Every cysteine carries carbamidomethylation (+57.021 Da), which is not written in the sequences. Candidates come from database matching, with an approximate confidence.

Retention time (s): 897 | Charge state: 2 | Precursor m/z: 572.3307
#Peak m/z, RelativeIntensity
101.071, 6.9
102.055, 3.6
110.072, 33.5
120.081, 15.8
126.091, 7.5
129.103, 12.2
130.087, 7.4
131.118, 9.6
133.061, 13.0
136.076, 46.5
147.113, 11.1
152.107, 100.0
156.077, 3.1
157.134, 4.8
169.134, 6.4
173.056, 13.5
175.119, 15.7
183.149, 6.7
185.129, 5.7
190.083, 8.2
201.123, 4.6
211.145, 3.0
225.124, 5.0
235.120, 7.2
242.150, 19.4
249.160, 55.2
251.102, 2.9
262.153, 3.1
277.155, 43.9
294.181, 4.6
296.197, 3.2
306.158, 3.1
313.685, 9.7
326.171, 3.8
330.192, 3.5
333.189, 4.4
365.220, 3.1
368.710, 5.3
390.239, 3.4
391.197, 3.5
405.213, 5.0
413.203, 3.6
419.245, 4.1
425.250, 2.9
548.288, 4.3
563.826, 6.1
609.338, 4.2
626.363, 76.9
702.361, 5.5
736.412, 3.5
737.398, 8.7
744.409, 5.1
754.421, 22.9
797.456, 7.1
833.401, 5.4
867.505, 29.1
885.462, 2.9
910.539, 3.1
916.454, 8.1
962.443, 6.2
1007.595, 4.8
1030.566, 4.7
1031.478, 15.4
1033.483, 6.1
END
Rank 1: LYIQPK(cr)ASR, probability 0.99
PTMs: crotonylation on K6
Elemental formula: C53H86N14O14
Calculated mass: 1142.6448 Da
Mass error: +1.8 ppm
Explained intensity: 49%
Observed mass: 1142.647 Da
Fragment ions:
101.071 → immonium Q
136.076 → immonium Y
175.119 → y1
242.150 → int(IQ)
249.160 → a2
262.153 → y2
277.155 → b2
294.181 → int(PK(cr))
313.685 → y5++
333.189 → y3
365.220 → int(PK(cr)A)
368.710 → y6-H2O++
390.239 → b3
405.213 → int(YIQ)
425.250 → y7-H2O++
609.338 → y5-NH3
626.363 → y5
736.412 → y6-H2O
737.398 → y6-NH3
754.421 → y6
867.505 → y7
1030.566 → y8

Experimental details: Sample: Escherichia coli. Recorded for this sample: material: whole-cell protein; genotype: wild type; extract: crotonyl-lysine peptide enrichment. Protease: trypsin. The instrument in this experiment was Q Exactive; ions were fragmented by HCD.